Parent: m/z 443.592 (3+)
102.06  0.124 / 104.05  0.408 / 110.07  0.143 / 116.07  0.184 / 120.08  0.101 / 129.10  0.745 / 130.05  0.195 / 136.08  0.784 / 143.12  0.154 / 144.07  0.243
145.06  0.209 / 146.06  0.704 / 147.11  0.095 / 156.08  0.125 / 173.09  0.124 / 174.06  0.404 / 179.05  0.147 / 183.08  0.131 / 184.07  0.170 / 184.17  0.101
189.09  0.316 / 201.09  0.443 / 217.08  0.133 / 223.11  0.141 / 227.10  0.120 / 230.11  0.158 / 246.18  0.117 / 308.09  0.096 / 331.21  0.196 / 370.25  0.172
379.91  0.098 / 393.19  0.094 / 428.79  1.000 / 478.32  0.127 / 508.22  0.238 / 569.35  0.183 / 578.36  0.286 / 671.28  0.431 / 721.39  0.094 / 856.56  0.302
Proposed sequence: (+42.01)-MEAVPEKKKKV
Confidence: fairly high
PTMs: acetylation on the N-terminus | Chemical formula: C59H105N15O17S | Explained intensity: 36% | Bonds covered: 4 of 10 | From protein: Large ribosomal subunit protein uL30 (Rpl7, P14148) | Position in protein: 1-11 | Protein's organism: Mus musculus | Precursor neutral mass: 1327.754 Da | Order taken from the database: E2-A3, P5-K9, K10-V11
Peak assignments:
imm E: 102.06
imm M: 104.05
a1+: 146.06
b1+: 174.06
y2+: 246.18
y7++: 428.79
y8++: 478.32
y10-H2O++: 569.35
y10++: 578.36
y7+: 856.56

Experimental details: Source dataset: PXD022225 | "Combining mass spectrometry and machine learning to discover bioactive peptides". Organism of origin: Mus musculus. Sample details: material: liver; strain: C57BL/KS; genotype: Lepr db/+; health: lean control; time: age 15 weeks. Protease treatment was omitted before the peptides were measured. Fragmentation: HCD.